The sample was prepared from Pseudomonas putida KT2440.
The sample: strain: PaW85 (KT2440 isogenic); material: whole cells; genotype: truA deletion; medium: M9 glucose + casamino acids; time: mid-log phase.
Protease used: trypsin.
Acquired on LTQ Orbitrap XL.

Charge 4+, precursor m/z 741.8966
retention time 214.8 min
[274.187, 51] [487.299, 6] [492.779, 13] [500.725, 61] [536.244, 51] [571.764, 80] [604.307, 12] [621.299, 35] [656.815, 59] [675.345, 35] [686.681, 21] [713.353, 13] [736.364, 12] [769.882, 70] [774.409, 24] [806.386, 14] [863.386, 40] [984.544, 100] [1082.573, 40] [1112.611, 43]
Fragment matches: y2 +VR (274.187), y5 +TND (604.307), y6 +A (675.345), y7 +V (774.409), y9 +PL (984.544), y9^2+ (492.779), y11 +GA (1112.611), b7 (863.386), b8^2+ +H (500.725), b9^2+ +A (536.244), b10^2+ +A (571.764), b11^2+ +V (621.299), b12^2+ +A (656.815), b13^2+ +L (713.353), b15^2+ +AD (806.386)
Peptide: ARDEEYVHAAVALADKLGAPLVATNDVR (0.99)
Bond coverage: 14 of 27
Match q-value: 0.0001
Protein: DNA polymerase III subunit alpha (dnaEA, Q88MG5)
Protein's organism: Pseudomonas putida
Order taken from the database: A1-V7, A14-D15, K16-L17, G18-A19, P20-L21, T24-D26, V27-R28